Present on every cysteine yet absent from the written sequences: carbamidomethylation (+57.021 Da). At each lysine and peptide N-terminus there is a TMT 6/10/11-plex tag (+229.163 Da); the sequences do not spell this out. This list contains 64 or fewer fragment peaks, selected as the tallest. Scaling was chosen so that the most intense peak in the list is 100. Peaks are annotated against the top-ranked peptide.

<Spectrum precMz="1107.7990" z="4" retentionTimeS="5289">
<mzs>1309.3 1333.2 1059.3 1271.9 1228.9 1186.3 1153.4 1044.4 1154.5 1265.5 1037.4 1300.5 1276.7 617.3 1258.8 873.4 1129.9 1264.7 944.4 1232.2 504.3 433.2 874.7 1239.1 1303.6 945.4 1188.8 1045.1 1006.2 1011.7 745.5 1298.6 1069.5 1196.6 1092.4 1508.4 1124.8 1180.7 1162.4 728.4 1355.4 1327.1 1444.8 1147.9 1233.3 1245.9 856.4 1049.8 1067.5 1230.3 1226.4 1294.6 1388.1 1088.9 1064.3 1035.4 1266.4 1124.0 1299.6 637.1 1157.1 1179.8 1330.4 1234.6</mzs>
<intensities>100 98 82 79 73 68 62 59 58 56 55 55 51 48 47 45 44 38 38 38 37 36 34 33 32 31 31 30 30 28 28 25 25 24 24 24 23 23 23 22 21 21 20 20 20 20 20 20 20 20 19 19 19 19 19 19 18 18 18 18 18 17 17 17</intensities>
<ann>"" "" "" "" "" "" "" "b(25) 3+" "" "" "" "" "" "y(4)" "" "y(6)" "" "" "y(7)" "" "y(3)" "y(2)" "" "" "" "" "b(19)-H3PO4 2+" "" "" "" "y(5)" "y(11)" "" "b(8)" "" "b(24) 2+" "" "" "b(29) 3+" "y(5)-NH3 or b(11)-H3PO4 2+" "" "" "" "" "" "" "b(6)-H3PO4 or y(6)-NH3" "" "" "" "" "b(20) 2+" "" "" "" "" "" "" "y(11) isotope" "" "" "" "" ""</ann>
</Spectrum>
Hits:
1) VLEES[Phospho]SIENQDVSQERPHSNGELQDSGPLAQQLAGK (35%)
2) VLEESS[Phospho]IENQDVSQERPHSNGELQDSGPLAQQLAGK (20%)
3) VLEESSIENQDVS[Phospho]QERPHSNGELQDSGPLAQQLAGK (15%)
4) VLEESSIENQDVSQERPHS[Phospho]NGELQDSGPLAQQLAGK (15%)
These differ only in where the modification sits.
Protein match: Bridge-like lipid transfer protein family member 3A (BLTP3A, Q6BDS2)
Taxon: Homo sapiens

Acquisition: The biological material was derived from Homo sapiens. Recorded for this sample: strain: HEK293T; material: cells; extract: phosphopeptide enrichment (Fe-NTA); fraction: 5. Cleavage enzyme: trypsin. Run on Orbitrap Fusion Lumos, fragmented with CID. Fragment m/z values are accurate only to about 0.5.